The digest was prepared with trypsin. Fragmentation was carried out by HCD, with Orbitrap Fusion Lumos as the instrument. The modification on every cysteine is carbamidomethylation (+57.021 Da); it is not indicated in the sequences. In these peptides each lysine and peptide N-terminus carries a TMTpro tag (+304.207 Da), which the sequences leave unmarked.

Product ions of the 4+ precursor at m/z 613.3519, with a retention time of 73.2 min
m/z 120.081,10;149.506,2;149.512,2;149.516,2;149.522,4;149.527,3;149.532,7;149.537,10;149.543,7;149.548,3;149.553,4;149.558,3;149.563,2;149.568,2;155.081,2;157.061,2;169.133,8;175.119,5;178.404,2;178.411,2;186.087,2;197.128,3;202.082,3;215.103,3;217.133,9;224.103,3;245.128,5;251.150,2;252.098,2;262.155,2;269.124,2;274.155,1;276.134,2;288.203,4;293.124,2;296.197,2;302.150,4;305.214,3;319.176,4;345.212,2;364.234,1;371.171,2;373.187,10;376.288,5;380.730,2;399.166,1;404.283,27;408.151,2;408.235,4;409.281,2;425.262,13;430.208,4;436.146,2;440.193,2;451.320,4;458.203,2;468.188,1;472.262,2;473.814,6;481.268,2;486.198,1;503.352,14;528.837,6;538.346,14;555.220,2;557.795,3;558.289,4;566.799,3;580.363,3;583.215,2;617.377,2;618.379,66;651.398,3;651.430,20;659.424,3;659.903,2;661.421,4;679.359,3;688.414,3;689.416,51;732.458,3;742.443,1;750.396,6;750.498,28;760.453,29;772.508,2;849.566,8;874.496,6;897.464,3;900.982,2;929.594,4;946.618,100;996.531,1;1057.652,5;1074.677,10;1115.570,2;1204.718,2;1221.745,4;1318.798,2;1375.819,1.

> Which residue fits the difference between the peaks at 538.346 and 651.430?
A residue mass of 113.084, that of leucine or isoleucine (L/I), matches the observed gap of 113.084.

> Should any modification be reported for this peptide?
No.

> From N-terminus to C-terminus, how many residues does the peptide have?
The peptide has 20 residues.

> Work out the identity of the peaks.
175.12 y_1; 288.20 y_2; 425.26 y_3; 538.35 y_4; 651.43 y_5; 750.50 y_6; 849.57 y_7; 946.62 y_8; 473.81 y_8(2+); 1074.68 y_9; 1221.75 y_10; 1318.80 y_11; 659.90 y_11(2+); 1375.82 y_12; 688.41 y_12(2+); 404.28 b_1; 503.35 b_2; 618.38 b_3; 689.42 b_4; 760.45 b_5; 874.50 b_6; 408.24 y_3-17; 929.59 y_8-17; 1057.65 y_9-17; 1204.72 y_10-17; 742.44 b_5-18; 1115.57 b_9-17; 376.29 a_1; 661.42 a_4; 732.46 a_5; 155.08 internal GP; 169.13 internal PV-28; 186.09 internal AN; 197.13 internal PV; 202.08 internal NS; 215.10 internal VD; 217.13 internal PF-28; 245.13 internal PF; 251.15 internal LH; 269.12 internal NGP; 276.13 internal FQ; 296.20 internal PVV; 302.15 internal GPF; 364.23 internal LLH; 373.19 internal PFQ; 409.28 internal PVVL; 430.21 internal GPFQ; 659.42 internal PVVLLH; 120.08 immonium F; 305.21 whole tag

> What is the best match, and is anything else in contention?
- VVDAANSNGPFQPVVLLHIR (secure, 99%)

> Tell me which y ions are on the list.
y1, y2, y3, y4, y5, y6, y7, y8, y9, y10, y11 and y12.

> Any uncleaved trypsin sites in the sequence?
No.

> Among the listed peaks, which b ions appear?
b1, b2, b3, b4, b5 and b6.